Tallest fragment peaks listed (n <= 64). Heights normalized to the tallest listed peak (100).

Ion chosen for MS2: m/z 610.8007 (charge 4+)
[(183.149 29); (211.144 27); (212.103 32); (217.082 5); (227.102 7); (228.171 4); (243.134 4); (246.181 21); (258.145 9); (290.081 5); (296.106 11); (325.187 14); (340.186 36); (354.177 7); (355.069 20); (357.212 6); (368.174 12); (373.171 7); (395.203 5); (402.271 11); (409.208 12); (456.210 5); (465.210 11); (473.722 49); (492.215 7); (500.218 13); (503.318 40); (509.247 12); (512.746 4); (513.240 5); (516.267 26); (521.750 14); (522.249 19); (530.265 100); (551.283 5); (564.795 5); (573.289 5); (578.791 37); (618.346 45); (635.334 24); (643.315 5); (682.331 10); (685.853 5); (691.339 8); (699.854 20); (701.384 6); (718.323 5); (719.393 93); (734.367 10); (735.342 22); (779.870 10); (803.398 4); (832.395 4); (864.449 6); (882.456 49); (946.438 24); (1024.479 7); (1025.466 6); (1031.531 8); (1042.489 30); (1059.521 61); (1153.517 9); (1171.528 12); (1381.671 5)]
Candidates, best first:
1. KEHNPEPNIPLEC(+57.02)YTDTGVVK (almost certain, 99%)
PTMs: carbamidomethylation on C13; Formula: C106H166N28O36S; Theoretical neutral mass: 2439.1740 Da; Matched intensity: 87%; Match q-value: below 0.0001; Source protein: Uncharacterized lipoprotein aq_1262 (aq_1262, O67301); Location: 37-57; Organism: Aquifex aeolicus; Stretches of unproven order: K1-E2, P5-E6, G18-V19, V20-K21
Peak identities:
mz,ion
183.149,internal IP-CO
211.144,internal IP
212.103,internal NP
217.082,internal TD
227.102,internal PE
228.171,y2-H2O
243.134,internal LE
246.181,y2
258.145,b2
290.081,internal EC(+57.02)
325.187,internal PNI
340.186,internal PLE
357.212,internal TGVV
368.174,b6^2
373.171,internal DTGV
395.203,b3
402.271,y4
465.210,b8-NH3^2
473.722,b8^2
492.215,b4-NH3
500.218,internal PLEC(+57.02)
503.318,y5
509.247,b4
512.746,y9-H2O^2
521.750,y9^2
530.265,b9^2
551.283,internal PEPNI
578.791,b10^2
618.346,y6
635.334,b11^2
682.331,y12-H2O^2
691.339,y12^2
699.854,b12^2
701.384,y7-H2O
719.393,y7
735.342,b6
779.870,b13^2
832.395,b7
864.449,y8-H2O
882.456,y8
946.438,b8
1024.479,y9-H2O
1025.466,y9-NH3
1031.531,a9
1042.489,y9
1059.521,b9
1153.517,y10-H2O
1171.528,y10
1381.671,y12

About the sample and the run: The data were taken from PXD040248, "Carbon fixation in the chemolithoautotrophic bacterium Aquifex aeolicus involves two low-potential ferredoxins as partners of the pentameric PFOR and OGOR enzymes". The sample is from Aquifex aeolicus. Experimental condition: strain: VF5; material: cells; medium: SME mineral medium with thiosulfate under H2/CO2; time: late exponential phase; extract: total protein extract (5% SDS), S-Trap digestion. Digestion was done with trypsin. Precursors were fragmented using HCD; instrument: Q Exactive.